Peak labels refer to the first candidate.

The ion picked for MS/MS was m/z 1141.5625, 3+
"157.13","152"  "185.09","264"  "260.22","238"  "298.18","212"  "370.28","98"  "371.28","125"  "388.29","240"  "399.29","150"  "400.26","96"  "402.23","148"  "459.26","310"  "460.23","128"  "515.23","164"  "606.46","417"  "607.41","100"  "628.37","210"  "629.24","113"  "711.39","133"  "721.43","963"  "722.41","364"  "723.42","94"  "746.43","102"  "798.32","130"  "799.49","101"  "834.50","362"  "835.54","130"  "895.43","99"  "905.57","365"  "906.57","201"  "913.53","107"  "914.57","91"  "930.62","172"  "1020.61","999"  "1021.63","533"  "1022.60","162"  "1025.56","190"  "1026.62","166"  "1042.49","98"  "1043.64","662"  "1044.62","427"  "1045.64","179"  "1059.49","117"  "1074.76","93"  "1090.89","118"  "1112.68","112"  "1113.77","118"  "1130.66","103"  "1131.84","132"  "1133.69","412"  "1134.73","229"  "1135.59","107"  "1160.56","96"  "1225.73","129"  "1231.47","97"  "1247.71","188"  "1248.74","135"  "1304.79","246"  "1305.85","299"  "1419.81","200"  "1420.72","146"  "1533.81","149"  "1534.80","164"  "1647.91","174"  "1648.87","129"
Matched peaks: 157.13 (a(2)) | 185.09 (b(2)) | 260.22 (y(2)) | 298.18 (b(3)) | 370.28 (y(3)-H2O) | 371.28 (y(3)-NH3 or a(4)) | 388.29 (y(3)) | 399.29 (b(4)) | 459.26 (y(4)) | 460.23 (y(4) isotope) | 606.46 (y(5)) | 607.41 (y(5) isotope) | 628.37 (b(6)) | 629.24 (b(6) isotope) | 711.39 (b(7)-H2O) | 721.43 (y(6)) | 722.41 (y(6) isotope) | 834.50 (y(7)) | 835.54 (y(7) isotope) | 905.57 (y(8)) | 906.57 (y(8) isotope) | 913.53 (b(9)-NH3) | 930.62 (b(9)) | 1020.61 (y(9)) | 1021.63 (y(9) isotope) | 1025.56 (b(10)-H2O) | 1043.64 (b(10)) | 1044.62 (b(10) isotope) | 1090.89 (y(20)++) | 1112.68 (b(11)-H2O) | 1130.66 (b(11)) | 1133.69 (y(10)) | 1134.73 (y(10) isotope) | 1225.73 (b(12)-H2O) | 1247.71 (y(11)) | 1248.74 (y(11) isotope) | 1304.79 (y(12)) | 1419.81 (y(13)) | 1420.72 (y(13) isotope) | 1533.81 (y(14)) | 1534.80 (y(14) isotope) | 1647.91 (y(15)) | 1648.87 (y(15) isotope)
Proposed sequence: AILTQTTSNISLTNADMNNDGNIDAIDFAQLK
Confidence: secure, 99%
Chemical formula: C144H236N40O54S | Precursor error: -0.4 ppm | Backbone bonds with an ion: 22 of 31 | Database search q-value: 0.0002 | Residues whose order the peaks leave open: A1-I2, Q5-T6, T7-N9, T13-M17, L31-K32

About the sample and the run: The sample: organism: Ruminiclostridium cellulolyticum + Desulfovibrio vulgaris + Methanospirillum hungatei + Methanosaeta concilii; strain: H10 + Hildenborough + JF-1 + GP6; material: cells (quad-culture cell pellet); medium: modified VM medium with 10 g/L cellulose. The digest was prepared with trypsin. MS/MS on LTQ Orbitrap Elite, fragmentation by HCD. The fragment scans are low resolution (about ±0.5 m/z).